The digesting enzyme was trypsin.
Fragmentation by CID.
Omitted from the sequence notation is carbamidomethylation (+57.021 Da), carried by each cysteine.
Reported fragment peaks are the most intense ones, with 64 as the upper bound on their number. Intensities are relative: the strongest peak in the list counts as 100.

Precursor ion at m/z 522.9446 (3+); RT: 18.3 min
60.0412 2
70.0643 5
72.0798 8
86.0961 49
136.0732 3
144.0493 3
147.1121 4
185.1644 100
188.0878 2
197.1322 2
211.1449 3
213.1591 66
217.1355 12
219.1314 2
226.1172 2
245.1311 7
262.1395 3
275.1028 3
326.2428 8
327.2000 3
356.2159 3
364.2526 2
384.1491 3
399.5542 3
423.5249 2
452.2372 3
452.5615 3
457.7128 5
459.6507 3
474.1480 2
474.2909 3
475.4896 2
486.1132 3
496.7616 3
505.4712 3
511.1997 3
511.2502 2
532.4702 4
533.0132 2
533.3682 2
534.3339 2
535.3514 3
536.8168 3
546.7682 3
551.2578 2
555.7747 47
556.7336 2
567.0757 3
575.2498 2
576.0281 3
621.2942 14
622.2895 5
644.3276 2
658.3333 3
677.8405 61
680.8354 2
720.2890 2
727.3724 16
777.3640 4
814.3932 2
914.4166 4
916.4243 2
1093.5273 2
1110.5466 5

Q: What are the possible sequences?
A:
1) IVLMPVHTDADIDK [0.99]

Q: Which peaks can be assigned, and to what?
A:
a2	185.1644
b2	213.1591
y12^2+	677.8405
imm L/I	86.0961
y10^2+	555.7747
y13^2+	727.3724
y11^2+	621.2942
int. LM-CO	217.1355
b3	326.2428
imm V	72.0798
int. LM	245.1311
y10	1110.5466
y8^2+	457.7128
imm P	70.0643
y7	777.3640
y8	914.4166
y1	147.1121
y10-H2O^2+	546.7682
y2	262.1395
y10-NH3	1093.5273

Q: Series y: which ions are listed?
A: y1, y2, y7, y8, y10, y11, y12 and y13.

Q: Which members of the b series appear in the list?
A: b2 and b3.